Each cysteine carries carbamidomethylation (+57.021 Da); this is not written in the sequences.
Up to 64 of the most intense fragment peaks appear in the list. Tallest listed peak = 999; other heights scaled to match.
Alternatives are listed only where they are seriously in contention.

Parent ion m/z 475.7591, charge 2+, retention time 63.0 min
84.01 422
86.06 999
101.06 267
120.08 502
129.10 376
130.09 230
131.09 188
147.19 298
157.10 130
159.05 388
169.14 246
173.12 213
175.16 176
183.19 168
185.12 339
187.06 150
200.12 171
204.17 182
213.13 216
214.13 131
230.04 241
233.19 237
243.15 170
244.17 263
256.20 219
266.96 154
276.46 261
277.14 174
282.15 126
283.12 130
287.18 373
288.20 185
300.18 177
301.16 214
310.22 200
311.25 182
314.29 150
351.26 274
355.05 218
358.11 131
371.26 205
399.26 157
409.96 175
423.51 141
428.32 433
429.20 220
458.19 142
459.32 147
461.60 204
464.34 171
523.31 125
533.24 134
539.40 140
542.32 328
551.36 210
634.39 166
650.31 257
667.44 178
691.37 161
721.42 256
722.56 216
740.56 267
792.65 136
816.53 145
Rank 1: TGAAWLFGK
Conf.: 0.99
Modified residues: none; Molecular formula: C46H67N11O11; Precursor mass error: +1.6 ppm; Explained intensity: 28%; Bonds covered: 6 of 8; Precursor neutral mass: 949.504 Da
Peak identities: immonium L/I (86.06); immonium F (120.08); y1-H2O (129.10); y1 (147.19); y2-NH3 (187.06); y2 (204.17); b3 (230.04); b4-H2O (283.12); b4 (301.16); y3 (351.26); y4 (464.34); y5 (650.31); y6 (721.42)

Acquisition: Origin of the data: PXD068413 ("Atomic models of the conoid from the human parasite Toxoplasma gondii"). Taxonomy: Toxoplasma gondii. Protease used: trypsin. The data come from Orbitrap Eclipse. Fragment masses are of low resolution, good to about 0.5 m/z.